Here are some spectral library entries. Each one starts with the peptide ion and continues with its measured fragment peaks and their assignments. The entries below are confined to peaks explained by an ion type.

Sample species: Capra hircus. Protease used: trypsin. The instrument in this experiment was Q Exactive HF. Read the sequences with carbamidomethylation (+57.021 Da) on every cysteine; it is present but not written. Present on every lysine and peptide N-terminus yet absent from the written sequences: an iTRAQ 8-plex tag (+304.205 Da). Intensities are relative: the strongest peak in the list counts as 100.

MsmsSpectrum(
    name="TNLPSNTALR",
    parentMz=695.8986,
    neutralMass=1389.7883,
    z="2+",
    mass_to_charge=np.array([158.09, 175.12, 216.10, 281.12, 299.14, 359.24, 406.26, 471.22, 520.30, 557.31, 584.30, 605.39, 633.39, 661.37, 686.89, 741.39, 758.42, 871.50, 968.52, 985.54]),
    RelativeIntensity=np.array([11, 65, 13, 11, 10, 9, 9, 11, 32, 9, 11, 11, 24, 13, 10, 22, 100, 25, 10, 49]),
    label=["y1-NH3", "y1", "NT internal", "PSN-H2O internal", "PSN internal", "y3", "b1", "PSNTA internal", "b2", "y5-NH3", "PSNTAL internal", "a3", "b3", "y6", "parent-H2O(2+)", "y7-NH3", "y7", "y8", "y9-NH3", "y9"]
)
Reliability: secure, 99%

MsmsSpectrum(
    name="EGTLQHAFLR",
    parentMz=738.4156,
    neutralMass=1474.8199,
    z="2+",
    mass_to_charge=np.array([110.07, 175.12, 209.10, 288.21, 406.25, 434.25, 485.76, 506.31, 592.32, 643.37, 677.41, 705.41, 729.42, 833.46, 884.52, 1042.58, 1171.62]),
    RelativeIntensity=np.array([70, 51, 9, 14, 8, 36, 36, 20, 21, 21, 9, 11, 16, 32, 15, 69, 100]),
    label=["H immonium", "y1", "HA internal", "y2", "a1", "b1", "b6(2+)", "y4", "b3", "y5", "a4", "b4", "parent-H2O(2+)", "b5", "y7", "y9", "b8-NH3"]
)
Reliability: secure, 99%

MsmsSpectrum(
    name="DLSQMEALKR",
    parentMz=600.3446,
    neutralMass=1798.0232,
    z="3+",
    mass_to_charge=np.array([101.07, 104.05, 112.09, 175.12, 201.12, 396.27, 420.24, 533.32, 602.34, 620.35, 633.86, 690.40, 730.40, 748.41, 791.55, 920.58, 1008.49, 1051.62, 1266.70]),
    RelativeIntensity=np.array([21, 18, 13, 56, 14, 23, 100, 26, 18, 17, 13, 14, 14, 45, 15, 16, 16, 20, 15]),
    label=["Q immonium", "M immonium", "R-NH3 immonium", "y1", "LS internal", "y4(2+)", "b1", "b2", "b3-H2O", "b3", "y8(2+)", "y9(2+)", "b4-H2O", "b4", "y4", "y5", "b6", "y6", "y8"]
)
Reliability: secure, 99%

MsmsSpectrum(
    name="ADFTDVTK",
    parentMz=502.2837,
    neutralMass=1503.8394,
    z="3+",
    mass_to_charge=np.array([217.08, 276.69, 348.25, 376.25, 451.32, 491.27, 552.36, 610.35, 638.34, 651.43, 721.38, 854.42]),
    RelativeIntensity=np.array([9, 6, 3, 41, 42, 100, 41, 7, 15, 4, 5, 24]),
    label=["TD internal", "y2(2+)", "a1", "b1", "y1", "b2", "y2", "a3", "b3", "y3", "b4-H2O", "b5"]
)
Reliability: secure, 99%

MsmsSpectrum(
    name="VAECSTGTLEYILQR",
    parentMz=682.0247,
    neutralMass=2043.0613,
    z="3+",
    mass_to_charge=np.array([102.06, 133.04, 136.08, 175.12, 187.15, 201.09, 215.14, 286.15, 303.18, 305.21, 404.28, 406.20, 416.26, 475.32, 529.35, 604.36, 692.42, 764.40, 821.45, 934.53]),
    RelativeIntensity=np.array([21, 43, 33, 47, 12, 11, 11, 16, 15, 18, 100, 11, 28, 56, 21, 70, 56, 20, 58, 19]),
    label=["E immonium", "C(cam) immonium", "Y immonium", "y1", "TL-CO internal", "AE internal", "TL internal", "y2-NH3", "y2", "intact tag", "b1", "LEY internal", "y3", "b2", "y4", "b3", "y5", "b4", "y6", "y7"]
)
Reliability: secure, 99%

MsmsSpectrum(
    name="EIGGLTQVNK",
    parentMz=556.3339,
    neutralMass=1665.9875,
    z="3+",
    mass_to_charge=np.array([101.07, 228.13, 230.11, 406.25, 434.25, 451.31, 519.34, 547.34, 565.36, 604.36, 661.38, 664.42, 746.47, 774.46, 857.50, 875.51, 1003.57]),
    RelativeIntensity=np.array([23, 7, 17, 8, 82, 35, 7, 31, 50, 26, 100, 18, 23, 31, 13, 6, 6]),
    label=["Q immonium", "QV internal", "TQ internal", "a1", "b1", "y1", "a2", "b2", "y2", "b3", "b4", "y3", "a5", "b5", "b6-H2O", "b6", "b7"]
)
Reliability: secure, 99%